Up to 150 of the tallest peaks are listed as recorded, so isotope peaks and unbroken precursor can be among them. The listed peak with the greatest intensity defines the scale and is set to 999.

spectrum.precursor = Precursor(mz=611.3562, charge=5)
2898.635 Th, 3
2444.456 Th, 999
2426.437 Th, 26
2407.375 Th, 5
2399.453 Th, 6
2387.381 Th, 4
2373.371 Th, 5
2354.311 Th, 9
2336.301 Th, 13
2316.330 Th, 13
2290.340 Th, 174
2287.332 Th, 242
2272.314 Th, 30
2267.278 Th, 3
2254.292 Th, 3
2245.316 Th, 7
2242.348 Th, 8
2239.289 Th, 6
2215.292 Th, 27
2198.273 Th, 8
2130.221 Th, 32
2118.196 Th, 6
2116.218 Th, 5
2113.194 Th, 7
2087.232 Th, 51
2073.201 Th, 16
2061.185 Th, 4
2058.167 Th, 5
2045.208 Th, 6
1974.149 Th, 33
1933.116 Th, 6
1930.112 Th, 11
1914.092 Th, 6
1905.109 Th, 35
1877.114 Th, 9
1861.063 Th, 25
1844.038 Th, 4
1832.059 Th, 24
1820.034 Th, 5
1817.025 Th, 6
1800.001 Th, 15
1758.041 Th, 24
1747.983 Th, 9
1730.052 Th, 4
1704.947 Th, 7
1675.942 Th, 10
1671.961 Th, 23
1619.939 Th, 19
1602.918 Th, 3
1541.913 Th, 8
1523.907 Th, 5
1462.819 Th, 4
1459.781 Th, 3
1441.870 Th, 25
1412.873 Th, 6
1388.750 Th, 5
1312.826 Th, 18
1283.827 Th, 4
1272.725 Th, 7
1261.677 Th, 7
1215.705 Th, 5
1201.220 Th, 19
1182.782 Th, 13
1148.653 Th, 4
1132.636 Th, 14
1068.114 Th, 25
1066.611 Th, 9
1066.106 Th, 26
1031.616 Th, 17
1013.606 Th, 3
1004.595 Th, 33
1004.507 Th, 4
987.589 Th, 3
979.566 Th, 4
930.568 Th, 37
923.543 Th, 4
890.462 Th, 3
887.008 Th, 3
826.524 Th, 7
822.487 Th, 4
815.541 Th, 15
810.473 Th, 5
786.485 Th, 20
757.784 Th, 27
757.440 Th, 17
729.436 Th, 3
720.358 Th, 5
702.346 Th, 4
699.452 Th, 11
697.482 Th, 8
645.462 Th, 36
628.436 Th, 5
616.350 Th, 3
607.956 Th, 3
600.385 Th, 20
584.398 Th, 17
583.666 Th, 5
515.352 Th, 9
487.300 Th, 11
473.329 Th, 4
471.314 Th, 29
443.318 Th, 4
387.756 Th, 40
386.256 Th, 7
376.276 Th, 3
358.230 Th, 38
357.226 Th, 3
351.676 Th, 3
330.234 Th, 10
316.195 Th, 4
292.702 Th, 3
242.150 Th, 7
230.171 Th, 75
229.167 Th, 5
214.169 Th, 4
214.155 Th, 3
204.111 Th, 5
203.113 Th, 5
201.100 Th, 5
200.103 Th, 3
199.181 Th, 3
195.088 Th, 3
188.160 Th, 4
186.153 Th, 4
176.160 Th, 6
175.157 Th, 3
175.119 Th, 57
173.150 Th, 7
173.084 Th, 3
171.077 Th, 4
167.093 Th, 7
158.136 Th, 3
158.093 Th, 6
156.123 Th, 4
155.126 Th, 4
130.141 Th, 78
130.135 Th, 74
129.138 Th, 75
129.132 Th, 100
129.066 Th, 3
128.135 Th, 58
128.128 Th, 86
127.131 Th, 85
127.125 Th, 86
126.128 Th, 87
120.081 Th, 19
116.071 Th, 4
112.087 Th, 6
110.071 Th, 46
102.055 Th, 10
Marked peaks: 175.119 is y1, 487.300 is y4, 600.385 is y5, 699.452 is y6, 786.485 is y7, 923.543 is y8, 1148.653 is y11, 815.541 is b3, 930.568 is b4, 1031.616 is b5, 1215.705 is b7, 1272.725 is b8, 1758.041 is b11, 1905.109 is b12, 2073.201 is b14, 2130.221 is b15, 2267.278 is b16, 2354.311 is b17, 158.093 is y1-NH3, 1013.606 is b5-H2O, 2113.194 is b15-NH3, 2336.301 is b17-H2O, 1730.052 is a11, 1877.114 is a12, 2045.208 is a14, 2239.289 is a16, 607.956 is p-NH3^5, 110.071 is imm. H, 112.087 is imm. R-NH3, 120.081 is imm. F, 230.171 is cleaved tag, 126.128 is reporter, 127.125 is reporter, 127.131 is reporter, 128.128 is reporter, 128.135 is reporter, 129.132 is reporter, 129.138 is reporter, 130.135 is reporter, 130.141 is reporter
What it could be:
  (tmt)-K(tmt)LDDTPSGAGK(tmt)FPAGHSVIQLAR (confidence 90%)
PTMs: a TMT 6/10/11-plex tag on the N-terminus, a TMT 6/10/11-plex tag on K1 and a TMT 6/10/11-plex tag on K11; Backbone bonds with an ion: 14 of 22; From protein: Chromobox protein homolog 8 (CBX8, Q9HC52); Location: 230-252

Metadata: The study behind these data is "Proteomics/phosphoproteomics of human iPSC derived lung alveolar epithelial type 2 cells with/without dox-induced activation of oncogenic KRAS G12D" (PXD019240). Biological source: Homo sapiens. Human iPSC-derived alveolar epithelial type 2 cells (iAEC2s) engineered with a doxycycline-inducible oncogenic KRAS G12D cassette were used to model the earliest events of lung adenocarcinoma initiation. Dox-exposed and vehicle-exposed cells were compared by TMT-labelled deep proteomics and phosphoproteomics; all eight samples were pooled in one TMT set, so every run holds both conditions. Enzyme used for proteolysis: trypsin. The instrument in this experiment was Q Exactive HF-X. Fragment peaks have been charge-reduced to 1+ wherever their charge could be determined.